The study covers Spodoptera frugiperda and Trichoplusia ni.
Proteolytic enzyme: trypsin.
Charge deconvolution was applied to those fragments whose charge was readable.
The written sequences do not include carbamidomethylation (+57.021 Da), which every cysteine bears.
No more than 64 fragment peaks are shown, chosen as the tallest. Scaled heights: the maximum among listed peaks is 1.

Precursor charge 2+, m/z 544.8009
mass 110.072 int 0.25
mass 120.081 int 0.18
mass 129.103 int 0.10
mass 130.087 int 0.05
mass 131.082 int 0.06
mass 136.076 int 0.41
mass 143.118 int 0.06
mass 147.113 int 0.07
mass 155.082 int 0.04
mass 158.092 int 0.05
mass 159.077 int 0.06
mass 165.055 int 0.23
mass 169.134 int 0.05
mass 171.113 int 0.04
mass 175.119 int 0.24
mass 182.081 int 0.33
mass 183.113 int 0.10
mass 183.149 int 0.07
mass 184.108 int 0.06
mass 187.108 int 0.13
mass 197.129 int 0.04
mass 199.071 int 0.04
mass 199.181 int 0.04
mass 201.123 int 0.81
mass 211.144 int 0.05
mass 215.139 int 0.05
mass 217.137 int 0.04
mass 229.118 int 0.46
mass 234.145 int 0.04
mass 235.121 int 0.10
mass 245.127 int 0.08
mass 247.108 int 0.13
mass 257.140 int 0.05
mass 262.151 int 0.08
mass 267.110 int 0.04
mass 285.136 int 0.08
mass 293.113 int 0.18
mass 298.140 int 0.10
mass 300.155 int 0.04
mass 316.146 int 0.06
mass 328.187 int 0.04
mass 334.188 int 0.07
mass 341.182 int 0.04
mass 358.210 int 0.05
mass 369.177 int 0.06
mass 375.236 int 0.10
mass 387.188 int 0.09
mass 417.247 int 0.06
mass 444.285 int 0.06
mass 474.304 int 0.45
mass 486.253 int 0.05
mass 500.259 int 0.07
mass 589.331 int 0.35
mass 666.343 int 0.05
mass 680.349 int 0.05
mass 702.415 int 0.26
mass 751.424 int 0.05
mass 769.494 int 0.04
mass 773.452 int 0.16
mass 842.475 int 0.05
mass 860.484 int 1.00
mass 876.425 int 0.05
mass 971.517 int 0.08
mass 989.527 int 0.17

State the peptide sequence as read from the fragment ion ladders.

In neutral form, the 2+ precursor at m/z 544.8009 has a mass of 1087.587 Da.

y series, read from the C-terminus, beginning at water plus a proton (19.018):
y1 175.119: +156.101 = R
y2 262.151: +87.032 = S
y3 375.236: +113.085 = L/I
y4 474.304: +99.068 = V
y5 589.331: +115.027 = D
y6 702.415: +113.084 = L/I
y7 773.452: +71.037 = A
y8 860.484: +87.032 = S
y9 989.527: +129.043 = E
From the last y ion up to MH+: 99.07 = V

b ladder, starting at 1.007 for a proton, read from the N-terminus:
b2 229.118: +228.111 = tentatively D + L/I, or E + V, or M + P, order unknown
b4 387.188: +158.070 = tentatively A + S, or G + T, order unknown

The match is the peptide VESALDVLSR. Its calculated mass is 1087.587 Da. Telling L from I takes more than these masses.

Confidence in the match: near certain, 99%
Annotation: 131.082 internal SA-28, 158.092 y1-17, 159.077 internal SA, 175.119 y1, 201.123 a2, 229.118 b2, 245.127 y2-17, 262.151 y2, 298.140 b3-18, 300.155 internal ALD, 328.187 internal LDV, 358.210 y3-17, 369.177 b4-18, 375.236 y3, 387.188 b4, 474.304 y4, 589.331 y5, 702.415 y6, 773.452 y7, 842.475 y8-18, 860.484 y8, 971.517 y9-18, 989.527 y9